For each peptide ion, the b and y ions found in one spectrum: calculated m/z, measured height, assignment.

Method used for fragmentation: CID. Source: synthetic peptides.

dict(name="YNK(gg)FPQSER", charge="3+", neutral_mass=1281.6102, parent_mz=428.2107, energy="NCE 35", peaks={
    175.119: (2, "y1"),
    260.629: (5, "b3 2+"),
    278.114: (14, "b2"),
    304.162: (5, "y2"),
    308.656: (100, "y5 2+"),
    334.164: (23, "b4 2+"),
    382.190: (13, "y6 2+"),
    382.690: (20, "b5 2+"),
    391.194: (50, "y3"),
    446.719: (11, "b6 2+"),
    490.235: (2, "b7 2+"),
    503.259: (83, "y7 2+"),
    519.252: (20, "y4"),
    520.251: (14, "b3"),
    554.757: (3, "b8 2+"),
    560.281: (13, "y8 2+"),
    616.305: (43, "y5"),
    667.320: (44, "b4"),
    763.373: (1, "y6")
})

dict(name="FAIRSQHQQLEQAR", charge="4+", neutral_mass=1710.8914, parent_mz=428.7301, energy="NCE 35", peaks={
    175.119: (5, "y1"),
    187.611: (1, "y3 2+"),
    219.113: (11, "b2"),
    244.653: (2, "b4 2+"),
    246.156: (10, "y2"),
    252.132: (2, "y4 2+"),
    288.169: (2, "b5 2+"),
    308.674: (3, "y5 2+"),
    332.197: (4, "b3"),
    366.193: (22, "b9 3+"),
    372.704: (3, "y6 2+"),
    374.215: (39, "y3"),
    403.888: (8, "b10 3+"),
    408.874: (9, "y10 3+"),
    420.727: (23, "b7 2+"),
    436.733: (2, "y7 2+"),
    446.902: (15, "b11 3+"),
    460.908: (3, "y11 3+"),
    484.757: (8, "b8 2+"),
    488.298: (1, "b4"),
    489.588: (6, "b12 3+"),
    498.603: (100, "y12 3+"),
    503.257: (23, "y4"),
    505.262: (3, "y8 2+"),
    513.267: (3, "b13 3+"),
    522.282: (62, "y13 3+"),
    548.786: (50, "b9 2+"),
    569.292: (4, "y9 2+"),
    575.330: (7, "b5"),
    605.328: (21, "b10 2+"),
    616.341: (7, "y5"),
    669.849: (9, "b11 2+"),
    690.858: (6, "y11 2+"),
    703.389: (1, "b6"),
    733.879: (1, "b12 2+")
})

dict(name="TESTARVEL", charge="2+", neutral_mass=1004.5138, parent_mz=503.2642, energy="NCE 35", peaks={
    231.098: (48, "b2"),
    261.145: (4, "y2"),
    318.130: (6, "b3"),
    360.213: (3, "y3"),
    373.196: (1, "b7 2+"),
    388.219: (3, "y7 2+"),
    419.177: (6, "b4"),
    437.717: (53, "b8 2+"),
    490.214: (2, "b5"),
    516.314: (7, "y4"),
    587.351: (11, "y5"),
    646.315: (8, "b6"),
    688.399: (14, "y6"),
    745.384: (16, "b7"),
    775.431: (100, "y7"),
    874.427: (15, "b8")
})